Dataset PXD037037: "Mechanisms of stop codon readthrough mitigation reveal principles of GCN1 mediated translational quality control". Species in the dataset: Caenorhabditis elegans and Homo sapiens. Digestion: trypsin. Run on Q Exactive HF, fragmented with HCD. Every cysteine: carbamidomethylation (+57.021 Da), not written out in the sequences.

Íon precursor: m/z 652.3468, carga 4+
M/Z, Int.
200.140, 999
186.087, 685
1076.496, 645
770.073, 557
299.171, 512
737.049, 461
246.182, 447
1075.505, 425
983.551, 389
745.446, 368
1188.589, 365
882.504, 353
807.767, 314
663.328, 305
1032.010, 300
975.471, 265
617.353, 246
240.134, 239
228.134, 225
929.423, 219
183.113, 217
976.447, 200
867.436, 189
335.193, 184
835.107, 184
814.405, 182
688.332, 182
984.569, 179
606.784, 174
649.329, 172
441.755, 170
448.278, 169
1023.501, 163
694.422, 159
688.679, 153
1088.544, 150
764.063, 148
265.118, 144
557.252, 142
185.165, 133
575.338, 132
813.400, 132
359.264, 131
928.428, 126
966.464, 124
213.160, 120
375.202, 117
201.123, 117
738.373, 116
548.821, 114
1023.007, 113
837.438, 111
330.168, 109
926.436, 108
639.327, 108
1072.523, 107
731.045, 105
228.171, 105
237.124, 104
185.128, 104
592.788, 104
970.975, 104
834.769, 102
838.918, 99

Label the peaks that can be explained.
246.182 = y2 +VK, 359.264 = y3 +I, 575.338 = y5 +SE, 745.446 = y7 +GI, 882.504 = y8 +H, 441.755 = y8²⁺, 983.551 = y9 +T, 548.821 = y10²⁺ +L, 617.353 = y11²⁺ +H, 737.049 = y19³⁺, 770.073 = y20³⁺ +V, 807.767 = y21³⁺ +L, 186.087 = b2 +NA, 299.171 = b3 +L, 228.171 = y2-H2O, 330.168 = internal ISE

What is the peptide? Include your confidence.
- NALVLRPDYESDHLTHGISEIVK (confidence 99%)